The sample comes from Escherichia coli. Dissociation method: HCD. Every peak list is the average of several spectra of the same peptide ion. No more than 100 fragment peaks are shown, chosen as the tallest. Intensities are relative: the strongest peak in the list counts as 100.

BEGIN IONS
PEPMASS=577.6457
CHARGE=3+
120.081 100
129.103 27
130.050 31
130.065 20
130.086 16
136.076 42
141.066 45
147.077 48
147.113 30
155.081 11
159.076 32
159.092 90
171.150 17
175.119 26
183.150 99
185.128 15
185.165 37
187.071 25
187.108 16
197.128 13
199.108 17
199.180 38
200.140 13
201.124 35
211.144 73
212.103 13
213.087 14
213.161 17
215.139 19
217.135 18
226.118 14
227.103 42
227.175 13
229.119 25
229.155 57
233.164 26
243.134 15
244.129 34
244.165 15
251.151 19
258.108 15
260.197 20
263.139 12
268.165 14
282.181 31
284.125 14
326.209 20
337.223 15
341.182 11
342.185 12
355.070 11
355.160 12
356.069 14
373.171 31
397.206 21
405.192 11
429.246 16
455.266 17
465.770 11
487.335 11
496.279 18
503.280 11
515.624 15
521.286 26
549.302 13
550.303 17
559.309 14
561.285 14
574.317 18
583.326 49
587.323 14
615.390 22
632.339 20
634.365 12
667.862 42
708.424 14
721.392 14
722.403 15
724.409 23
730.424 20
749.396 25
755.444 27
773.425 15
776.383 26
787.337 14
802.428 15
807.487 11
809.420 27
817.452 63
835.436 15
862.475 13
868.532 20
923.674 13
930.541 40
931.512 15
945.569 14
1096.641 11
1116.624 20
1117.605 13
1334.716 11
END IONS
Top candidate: ADPLAFWLSDQLARK (99%)
Modifications: none; Monoisotopic mass: 1729.9152 Da; Share of listed intensity explained: 31%; Protein: Phosphotransferase RcsD (rcsD, P39838); Position in protein: 639-653; Species: Escherichia coli
Explained peaks: 120.08: F immonium | 129.10: y1-18 | 130.09: y1-17 | 147.11: y1 | 159.08: a2 | 159.09: W immonium | 187.07: b2 | 244.17: y4^2 | 282.18: int(PLA) | 284.13: b3 | 397.21: b4 | 405.19: int(AFW) | 429.25: int(PLAF) | 465.77: y8^2 | 487.34: y4 | 515.62: y13^3 | 550.30: y9-17^2 | 615.39: y5 | 632.34: y10^2 | 667.86: y11^2 | 724.41: y12^2 | 730.42: y6 | 817.45: y7 | 930.54: y8 | 1116.62: y9 | 1334.72: y11